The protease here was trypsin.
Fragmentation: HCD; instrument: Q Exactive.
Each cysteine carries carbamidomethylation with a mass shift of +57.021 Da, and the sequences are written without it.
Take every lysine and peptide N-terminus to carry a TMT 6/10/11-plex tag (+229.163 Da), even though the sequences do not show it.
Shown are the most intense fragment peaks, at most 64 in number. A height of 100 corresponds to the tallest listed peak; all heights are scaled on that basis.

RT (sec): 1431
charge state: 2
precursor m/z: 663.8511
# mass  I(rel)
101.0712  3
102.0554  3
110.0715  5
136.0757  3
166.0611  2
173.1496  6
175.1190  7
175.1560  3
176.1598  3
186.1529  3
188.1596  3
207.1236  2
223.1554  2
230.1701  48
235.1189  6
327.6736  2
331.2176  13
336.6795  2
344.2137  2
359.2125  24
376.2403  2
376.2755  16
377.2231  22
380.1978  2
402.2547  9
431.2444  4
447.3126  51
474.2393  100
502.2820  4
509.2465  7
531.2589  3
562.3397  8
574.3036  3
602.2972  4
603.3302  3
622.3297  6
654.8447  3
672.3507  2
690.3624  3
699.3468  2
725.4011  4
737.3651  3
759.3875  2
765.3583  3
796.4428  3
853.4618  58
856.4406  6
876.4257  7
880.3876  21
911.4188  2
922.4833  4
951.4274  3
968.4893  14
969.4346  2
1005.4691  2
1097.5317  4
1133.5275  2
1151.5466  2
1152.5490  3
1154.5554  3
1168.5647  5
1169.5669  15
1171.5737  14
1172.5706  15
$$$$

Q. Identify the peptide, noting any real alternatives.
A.
* EN[+0.9840]GAYDAK (99%)

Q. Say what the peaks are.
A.
102.0554 immonium E
136.0757 immonium Y
230.1701 intact tag
331.2176 a1
359.2125 b1
376.2755 y1
447.3126 y2
474.2393 b2
531.2589 b3
562.3397 y3
574.3036 a4
602.2972 b4
654.8447 prec-H2O(2+)
725.4011 y4
737.3651 a5
765.3583 b5
796.4428 y5
853.4618 y6
880.3876 b6
951.4274 b7
968.4893 y7

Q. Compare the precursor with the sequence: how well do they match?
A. That is an error of +0.6 ppm, since the calculated m/z is 663.8507.

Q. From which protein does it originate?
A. COP9 signalosome complex subunit 3 (Cops3, Q68FW9), residues 172 to 179.